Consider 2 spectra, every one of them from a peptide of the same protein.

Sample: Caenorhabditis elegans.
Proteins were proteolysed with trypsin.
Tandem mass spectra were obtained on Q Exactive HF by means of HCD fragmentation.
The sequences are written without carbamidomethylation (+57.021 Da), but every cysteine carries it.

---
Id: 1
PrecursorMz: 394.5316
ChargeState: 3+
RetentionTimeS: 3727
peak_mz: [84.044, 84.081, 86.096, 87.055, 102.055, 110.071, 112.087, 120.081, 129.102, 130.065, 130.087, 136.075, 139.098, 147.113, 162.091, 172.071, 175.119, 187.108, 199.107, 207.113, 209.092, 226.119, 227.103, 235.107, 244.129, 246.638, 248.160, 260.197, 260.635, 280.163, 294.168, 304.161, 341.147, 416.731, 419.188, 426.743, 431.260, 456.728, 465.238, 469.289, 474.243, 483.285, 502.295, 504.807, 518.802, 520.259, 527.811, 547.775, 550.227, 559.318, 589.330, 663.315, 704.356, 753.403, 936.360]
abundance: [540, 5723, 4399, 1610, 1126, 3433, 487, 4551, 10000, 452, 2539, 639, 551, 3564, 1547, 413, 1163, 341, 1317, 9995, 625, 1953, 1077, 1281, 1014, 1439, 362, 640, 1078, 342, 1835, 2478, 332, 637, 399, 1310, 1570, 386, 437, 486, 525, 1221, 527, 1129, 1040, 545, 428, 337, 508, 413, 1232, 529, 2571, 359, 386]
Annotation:
  147.11 y1
  260.20 y2
  431.26 y4
  502.30 y5
  589.33 y6
  704.36 y7
  416.73 y8^2
  474.24 y9^2
  547.78 y10^2
  235.11 b2
  129.10 y1-H2O
  130.09 y1-NH3
  465.24 y9-H2O^2
  207.11 a2
  172.07 int(GN)
  244.13 int(DK)
  84.08 K-NH3 immonium
  86.10 L/I immonium
  87.06 N immonium
  120.08 F immonium
Potential peptides:
- SFDKDSAGNLK, probability 0.99
Likely also present: RHPEIMDER, 3+, precursor 394.86. Ions: y1 175.12, b2 294.17, y2 304.16, y3 419.19, b4 520.26, y4 550.23, y5 663.32

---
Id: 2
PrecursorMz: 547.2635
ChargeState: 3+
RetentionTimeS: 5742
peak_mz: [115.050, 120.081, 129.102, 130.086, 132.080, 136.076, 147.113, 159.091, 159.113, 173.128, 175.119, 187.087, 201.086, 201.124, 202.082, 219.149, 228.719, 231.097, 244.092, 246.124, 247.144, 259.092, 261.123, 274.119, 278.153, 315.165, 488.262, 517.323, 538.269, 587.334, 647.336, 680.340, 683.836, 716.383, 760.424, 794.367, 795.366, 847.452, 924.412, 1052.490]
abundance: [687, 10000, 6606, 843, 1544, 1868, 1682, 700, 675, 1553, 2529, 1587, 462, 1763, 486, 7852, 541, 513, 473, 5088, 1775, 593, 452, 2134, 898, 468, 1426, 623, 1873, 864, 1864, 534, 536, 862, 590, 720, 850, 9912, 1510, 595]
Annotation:
  147.11 y1
  278.15 y2
  538.27 y4
  680.34 y6
  795.37 y7
  924.41 y8
  683.84 y12^2
  274.12 b2
  129.10 y1-H2O
  130.09 y1-NH3
  246.12 a2
  315.17 int(NSI)
  136.08 Y immonium
  159.09 W immonium
Potential peptides:
- SWNSIKEDAAPYMK, probability 0.99

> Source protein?
Protein transport protein SEC23 (sec-23, Q9U2Z1).

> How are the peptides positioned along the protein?
SWNSIKEDAAPYMK (369-382), SFDKDSAGNLK (446-456).

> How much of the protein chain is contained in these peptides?
25 of the 821 residues, or 3%.